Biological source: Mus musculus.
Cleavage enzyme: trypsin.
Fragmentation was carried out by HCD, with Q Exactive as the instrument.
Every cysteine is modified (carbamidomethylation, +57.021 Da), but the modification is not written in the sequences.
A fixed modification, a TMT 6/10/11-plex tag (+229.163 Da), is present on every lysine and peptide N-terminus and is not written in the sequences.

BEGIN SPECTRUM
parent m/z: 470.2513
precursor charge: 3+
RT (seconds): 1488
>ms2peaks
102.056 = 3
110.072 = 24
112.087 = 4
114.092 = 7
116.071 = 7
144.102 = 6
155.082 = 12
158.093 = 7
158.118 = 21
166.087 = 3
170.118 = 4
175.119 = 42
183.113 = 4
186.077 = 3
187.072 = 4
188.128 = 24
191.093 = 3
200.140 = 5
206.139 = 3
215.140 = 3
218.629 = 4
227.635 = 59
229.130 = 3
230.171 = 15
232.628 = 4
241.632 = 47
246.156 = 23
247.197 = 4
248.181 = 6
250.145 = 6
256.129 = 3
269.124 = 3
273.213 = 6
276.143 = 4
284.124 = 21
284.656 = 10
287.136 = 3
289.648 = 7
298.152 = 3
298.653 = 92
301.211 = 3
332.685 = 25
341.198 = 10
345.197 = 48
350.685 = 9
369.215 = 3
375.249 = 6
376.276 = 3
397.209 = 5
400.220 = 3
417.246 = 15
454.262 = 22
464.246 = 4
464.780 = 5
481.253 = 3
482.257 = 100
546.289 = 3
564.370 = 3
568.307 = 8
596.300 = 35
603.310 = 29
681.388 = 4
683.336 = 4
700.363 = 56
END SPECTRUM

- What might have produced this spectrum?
  DHNIPGELER
Confidence in the match: 99%

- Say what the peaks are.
  102.056: immonium E | 110.072: immonium H | 112.087: immonium R-NH3 | 155.082: PG internal | 158.093: y1-NH3 | 175.119: y1 | 187.072: GE internal | 230.171: cleaved tag | 232.628: b2-H2O^2+ | 241.632: b2^2+ | 284.124: PGE internal | 287.136: y2-NH3 | 289.648: b3-H2O^2+ | 298.653: b3^2+ | 345.197: b1 | 350.685: y6^2+ | 397.209: IPGE internal | 400.220: y3-NH3 | 417.246: y3 | 454.262: a2 | 464.246: y8^2+ | 482.257: b2 | 546.289: y4 | 568.307: a3 | 596.300: b3 | 603.310: y5 | 683.336: y6-NH3 | 700.363: y6

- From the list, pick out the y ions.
  y1, y3, y4, y5, y6 and y8.

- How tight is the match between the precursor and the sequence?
  Theory gives m/z 470.2509; the error is then +0.8 ppm.

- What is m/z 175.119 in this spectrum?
  At m/z 175.119: y1, corresponding to the last residue (R), charge 1+.

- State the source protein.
  Myosin-10 (Myh10, Q61879), residues 207 to 216.